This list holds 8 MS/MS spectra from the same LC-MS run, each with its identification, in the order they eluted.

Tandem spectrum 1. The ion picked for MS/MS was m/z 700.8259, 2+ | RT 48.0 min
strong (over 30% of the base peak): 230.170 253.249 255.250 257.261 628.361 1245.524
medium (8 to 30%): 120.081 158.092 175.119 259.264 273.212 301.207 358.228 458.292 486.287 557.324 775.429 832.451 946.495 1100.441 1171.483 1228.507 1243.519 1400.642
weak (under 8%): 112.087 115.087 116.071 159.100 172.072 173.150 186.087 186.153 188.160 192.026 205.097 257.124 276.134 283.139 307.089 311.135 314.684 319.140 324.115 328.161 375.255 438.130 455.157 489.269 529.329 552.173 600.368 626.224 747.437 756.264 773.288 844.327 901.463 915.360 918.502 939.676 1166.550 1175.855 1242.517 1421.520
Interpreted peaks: [(175.12, "y1"), (324.12, "y2"), (455.16, "y3"), (626.22, "y5"), (773.29, "y6"), (844.33, "y7"), (915.36, "y8"), (1100.44, "y10"), (301.21, "b1"), (358.23, "b2"), (486.29, "b3"), (557.32, "b4"), (628.36, "b5"), (775.43, "b6"), (832.45, "b7"), (946.50, "b8"), (158.09, "y1-17"), (307.09, "y2-17"), (438.13, "y3-17"), (552.17, "y4-17"), (756.26, "y6-17"), (273.21, "a1"), (458.29, "a3"), (529.33, "a4"), (600.37, "a5"), (747.44, "a6"), (918.50, "a8"), (1400.64, "p"), (257.12, "internal GQA"), (276.13, "internal AFG"), (319.14, "internal FGN"), (328.16, "internal GQAA"), (112.09, "imm(R-17)"), (120.08, "imm(F)"), (230.17, "whole tag")]
Call: [+229.1629]-AGQAAFGNMC[+45.9877]R
Match confidence: good
Lower-ranked matches: -

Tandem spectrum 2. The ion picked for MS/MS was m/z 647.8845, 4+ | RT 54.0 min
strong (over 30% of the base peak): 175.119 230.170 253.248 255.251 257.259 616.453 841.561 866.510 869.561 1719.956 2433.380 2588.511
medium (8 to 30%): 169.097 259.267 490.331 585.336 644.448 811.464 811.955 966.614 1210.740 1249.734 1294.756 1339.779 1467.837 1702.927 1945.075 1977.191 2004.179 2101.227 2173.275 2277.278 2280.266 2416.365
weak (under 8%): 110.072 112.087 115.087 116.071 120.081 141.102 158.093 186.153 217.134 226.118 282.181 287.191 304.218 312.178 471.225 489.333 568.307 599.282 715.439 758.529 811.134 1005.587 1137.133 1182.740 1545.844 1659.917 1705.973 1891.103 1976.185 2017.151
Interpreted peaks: [(175.12, "y1"), (585.34, "y5"), (866.51, "y8"), (1249.73, "y11"), (811.96, "y14^2"), (1719.96, "y15"), (1945.08, "y17"), (287.19, "b1"), (644.45, "b2"), (869.56, "b4"), (966.61, "b5"), (1210.74, "b7"), (1339.78, "b8"), (1467.84, "b9"), (1891.10, "b13"), (2004.18, "b14"), (2101.23, "b15"), (158.09, "y1-17"), (568.31, "y5-17"), (1005.59, "y9-17"), (1702.93, "y15-17"), (1705.97, "b11-17"), (616.45, "a2"), (841.56, "a4"), (1182.74, "a7"), (1976.19, "a14"), (1294.76, "p^2"), (2588.51, "p"), (141.10, "internal PA-28"), (169.10, "internal PA"), (226.12, "internal PQ"), (282.18, "internal PAL"), (471.23, "internal PPFE"), (599.28, "internal PPFEQ"), (112.09, "imm(R-17)"), (120.08, "imm(F)"), (230.17, "whole tag"), (1977.19, "a14 isotope")]
Call: (tmt)-GK(tmt)PQPPFEQVRPALPALER
Match confidence: firm
Lower-ranked matches: -
Mods: a TMT 6/10/11-plex tag on the N-terminus and a TMT 6/10/11-plex tag on K2
Intensity explained: 59%
Bonds covered: 12 of 18

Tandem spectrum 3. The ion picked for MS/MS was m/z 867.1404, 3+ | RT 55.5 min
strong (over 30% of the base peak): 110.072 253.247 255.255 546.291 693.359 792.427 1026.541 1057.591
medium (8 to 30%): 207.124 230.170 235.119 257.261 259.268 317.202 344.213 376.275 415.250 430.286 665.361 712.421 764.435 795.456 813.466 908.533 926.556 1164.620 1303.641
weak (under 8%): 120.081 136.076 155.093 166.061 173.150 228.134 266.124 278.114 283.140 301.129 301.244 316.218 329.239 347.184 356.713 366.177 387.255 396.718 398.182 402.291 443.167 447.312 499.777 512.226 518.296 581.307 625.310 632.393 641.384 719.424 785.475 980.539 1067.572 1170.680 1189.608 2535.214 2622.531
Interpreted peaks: [(376.28, "y1"), (447.31, "y2"), (632.39, "y4"), (719.42, "y5"), (980.54, "y8"), (1067.57, "y9"), (1164.62, "y10"), (317.20, "b1"), (430.29, "b2"), (641.38, "b4"), (712.42, "b5"), (813.47, "b6"), (926.56, "b7"), (1057.59, "b8"), (1170.68, "b9"), (795.46, "b6-18"), (908.53, "b7-18"), (402.29, "a2"), (785.48, "a6"), (283.14, "internal PNA"), (110.07, "imm(H)"), (120.08, "imm(F)"), (230.17, "whole tag")]
Call: (tmt)-SLPNATIMIHQPSGGFSGQAK(tmt)
Match confidence: firm
Lower-ranked matches: -
Mods: a TMT 6/10/11-plex tag on the N-terminus and a TMT 6/10/11-plex tag on K21
Intensity explained: 33%
Bonds covered: 15 of 20

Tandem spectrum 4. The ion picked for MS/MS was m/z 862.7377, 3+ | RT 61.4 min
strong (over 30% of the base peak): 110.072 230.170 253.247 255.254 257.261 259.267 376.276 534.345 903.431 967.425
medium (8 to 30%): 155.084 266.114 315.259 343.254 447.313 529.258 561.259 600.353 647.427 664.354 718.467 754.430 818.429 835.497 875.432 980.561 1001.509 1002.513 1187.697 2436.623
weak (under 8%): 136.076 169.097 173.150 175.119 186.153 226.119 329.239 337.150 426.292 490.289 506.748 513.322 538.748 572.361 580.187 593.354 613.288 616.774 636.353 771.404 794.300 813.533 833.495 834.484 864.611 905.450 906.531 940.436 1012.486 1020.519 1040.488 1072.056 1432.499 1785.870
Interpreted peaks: [(376.28, "y1"), (447.31, "y2"), (534.35, "y3"), (647.43, "y4"), (718.47, "y5"), (833.50, "y6"), (980.56, "y7"), (343.25, "b1"), (490.29, "b2"), (664.35, "b4"), (818.43, "b6"), (967.43, "b7"), (616.77, "b9^2"), (426.29, "b2-64"), (513.32, "b3-64"), (600.35, "b4-64"), (754.43, "b6-64"), (903.43, "b7-64"), (1040.49, "b8-64"), (315.26, "a1"), (226.12, "internal GPA"), (580.19, "internal PAC[+45.9877]FD"), (110.07, "imm(H)"), (230.17, "whole tag")]
Call: [+229.1629]-IM[+15.9949]SSPGC[+45.9877]HQGPAC[+45.9877]FDALSAK[+229.1629]
Match confidence: good
Lower-ranked matches: -

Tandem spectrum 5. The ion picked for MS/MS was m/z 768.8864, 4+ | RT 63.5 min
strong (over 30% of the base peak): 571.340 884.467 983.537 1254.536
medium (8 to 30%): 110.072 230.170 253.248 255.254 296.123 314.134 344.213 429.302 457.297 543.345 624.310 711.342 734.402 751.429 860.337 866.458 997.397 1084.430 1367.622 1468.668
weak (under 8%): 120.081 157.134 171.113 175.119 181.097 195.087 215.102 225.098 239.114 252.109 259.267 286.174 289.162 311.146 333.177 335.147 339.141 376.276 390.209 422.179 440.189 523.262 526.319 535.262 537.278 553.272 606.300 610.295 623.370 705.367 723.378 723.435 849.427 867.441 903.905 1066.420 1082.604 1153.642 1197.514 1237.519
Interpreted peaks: [(175.12, "y1"), (289.16, "y2"), (390.21, "y3"), (537.28, "y4"), (624.31, "y5"), (711.34, "y6"), (860.34, "y7"), (997.40, "y8"), (1084.43, "y9"), (1197.51, "y10"), (1254.54, "y11"), (1367.62, "y12"), (1468.67, "y13"), (903.91, "y17^2"), (344.21, "b1"), (457.30, "b2"), (571.34, "b3"), (884.47, "b6"), (983.54, "b7"), (1082.60, "b8"), (1153.64, "b9"), (606.30, "y5-18"), (1066.42, "y9-18"), (1237.52, "y11-17"), (751.43, "b5-18"), (866.46, "b6-18"), (867.44, "b6-17"), (429.30, "a2"), (543.35, "a3"), (171.11, "internal VA"), (195.09, "internal GH"), (215.10, "internal DV"), (225.10, "internal SH"), (239.11, "internal HT"), (252.11, "internal GGH"), (296.12, "internal PTD-18"), (314.13, "internal PTD"), (339.14, "internal SGGH"), (110.07, "imm(H)"), (120.08, "imm(F)"), (230.17, "whole tag")]
Call: [+229.1629]-NLNPTDVVALSGGHTIGISHC[+45.9877]SSFTNR
Match confidence: good
Lower-ranked matches: -

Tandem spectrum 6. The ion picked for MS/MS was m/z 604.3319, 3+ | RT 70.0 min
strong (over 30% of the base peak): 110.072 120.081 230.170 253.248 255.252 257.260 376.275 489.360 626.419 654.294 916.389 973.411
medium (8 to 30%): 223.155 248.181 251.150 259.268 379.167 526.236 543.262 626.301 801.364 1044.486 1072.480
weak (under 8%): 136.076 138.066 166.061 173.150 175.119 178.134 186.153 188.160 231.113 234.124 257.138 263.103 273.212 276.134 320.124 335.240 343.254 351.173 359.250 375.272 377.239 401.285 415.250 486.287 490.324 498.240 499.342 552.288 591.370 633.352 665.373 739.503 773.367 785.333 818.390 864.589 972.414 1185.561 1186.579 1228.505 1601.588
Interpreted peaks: [(376.28, "y1"), (489.36, "y2"), (626.42, "y3"), (739.50, "y4"), (379.17, "b1"), (526.24, "b2"), (654.29, "b3"), (801.36, "b4"), (916.39, "b5"), (973.41, "b6"), (1072.48, "b7"), (1185.56, "b8"), (359.25, "y1-17"), (351.17, "a1"), (498.24, "a2"), (626.30, "a3"), (773.37, "a4"), (1044.49, "a7"), (223.16, "internal IH-28"), (251.15, "internal IH"), (263.10, "internal FD"), (276.13, "internal FQ"), (320.12, "internal FDG"), (110.07, "imm(H)"), (120.08, "imm(F)"), (230.17, "whole tag")]
Call: [+229.1629]-C[+45.9877]FQFDGVIHIK[+229.1629]
Match confidence: good
Lower-ranked matches: -

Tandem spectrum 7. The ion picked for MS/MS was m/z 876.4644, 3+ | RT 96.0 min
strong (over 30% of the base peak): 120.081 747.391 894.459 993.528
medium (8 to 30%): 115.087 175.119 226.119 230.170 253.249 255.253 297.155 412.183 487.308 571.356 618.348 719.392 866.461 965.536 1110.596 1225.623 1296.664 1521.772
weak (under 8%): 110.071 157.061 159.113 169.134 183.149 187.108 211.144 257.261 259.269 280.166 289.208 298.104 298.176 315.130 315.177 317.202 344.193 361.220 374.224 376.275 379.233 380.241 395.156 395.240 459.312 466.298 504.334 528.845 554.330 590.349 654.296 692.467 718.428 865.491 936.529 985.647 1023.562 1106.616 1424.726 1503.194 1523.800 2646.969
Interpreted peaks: [(175.12, "y1"), (361.22, "y3"), (571.36, "y5"), (718.43, "y6"), (865.49, "y7"), (936.53, "y8"), (1023.56, "y9"), (1110.60, "y10"), (1225.62, "y11"), (1296.66, "y12"), (1424.73, "y13"), (1521.77, "y14"), (317.20, "b1"), (374.22, "b2"), (487.31, "b3"), (618.35, "b4"), (747.39, "b5"), (894.46, "b6"), (993.53, "b7"), (1106.62, "b8"), (344.19, "y3-17"), (554.33, "y5-17"), (289.21, "a1"), (459.31, "a3"), (590.35, "a4"), (719.39, "a5"), (866.46, "a6"), (965.54, "a7"), (159.11, "internal SV-28"), (183.15, "internal IP-28"), (187.11, "internal SV"), (211.14, "internal IP"), (226.12, "internal PQ"), (280.17, "internal PIS-18"), (297.16, "internal PQA"), (298.18, "internal PIS"), (315.13, "internal QAD"), (412.18, "internal PQAD"), (120.08, "imm(F)"), (230.17, "whole tag")]
Call: (tmt)-SGLMEFVIPQADSSAFFPISVR
Match confidence: firm
Lower-ranked matches: -
Mods: a TMT 6/10/11-plex tag on the N-terminus
Intensity explained: 85%
Bonds covered: 19 of 21

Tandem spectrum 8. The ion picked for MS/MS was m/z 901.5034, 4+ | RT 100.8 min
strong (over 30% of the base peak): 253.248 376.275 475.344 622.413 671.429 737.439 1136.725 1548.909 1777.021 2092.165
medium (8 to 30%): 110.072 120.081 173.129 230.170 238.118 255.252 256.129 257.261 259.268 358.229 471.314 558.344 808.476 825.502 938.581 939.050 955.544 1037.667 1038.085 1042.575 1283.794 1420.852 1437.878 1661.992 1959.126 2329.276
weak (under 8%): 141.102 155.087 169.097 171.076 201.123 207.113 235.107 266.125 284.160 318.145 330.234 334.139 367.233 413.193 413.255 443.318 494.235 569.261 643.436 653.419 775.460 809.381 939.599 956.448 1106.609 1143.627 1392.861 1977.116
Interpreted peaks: [(376.28, "y1"), (475.34, "y2"), (622.41, "y3"), (737.44, "y4"), (808.48, "y5"), (955.54, "y6"), (1042.58, "y7"), (1143.63, "y8"), (358.23, "b1"), (471.31, "b2"), (558.34, "b3"), (671.43, "b4"), (825.50, "b6"), (938.58, "b7"), (1136.73, "b9"), (1283.79, "b10"), (1420.85, "b11"), (1548.91, "b12"), (1661.99, "b13"), (1777.02, "b14"), (2092.17, "b17"), (653.42, "b4-18"), (1959.13, "b16-18"), (2329.28, "b20-18"), (330.23, "a1"), (443.32, "a2"), (643.44, "a4"), (1392.86, "a11"), (141.10, "internal PA-28"), (169.10, "internal PA"), (173.13, "internal IS-28"), (201.12, "internal IS"), (207.11, "internal SF-28"), (235.11, "internal SF"), (238.12, "internal PAS-18"), (256.13, "internal PAS"), (266.13, "internal HQ"), (334.14, "internal FAD"), (367.23, "internal PGLV"), (413.19, "internal FHQ"), (494.24, "internal HQLD"), (110.07, "imm(H)"), (120.08, "imm(F)"), (230.17, "whole tag")]
Call: (tmt)-QISLPGLVVFHQLDVTDPASITSFADFVK(tmt)
Match confidence: firm
Lower-ranked matches: -
Mods: a TMT 6/10/11-plex tag on the N-terminus and a TMT 6/10/11-plex tag on K29
Intensity explained: 81%
Bonds covered: 21 of 28

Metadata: The biological source of the sample is Lathyrus oleraceus subsp. oleraceus. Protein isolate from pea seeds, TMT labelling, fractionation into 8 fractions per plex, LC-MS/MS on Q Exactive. The protein sample was treated with trypsin for digestion. The instrument in this experiment was Q Exactive.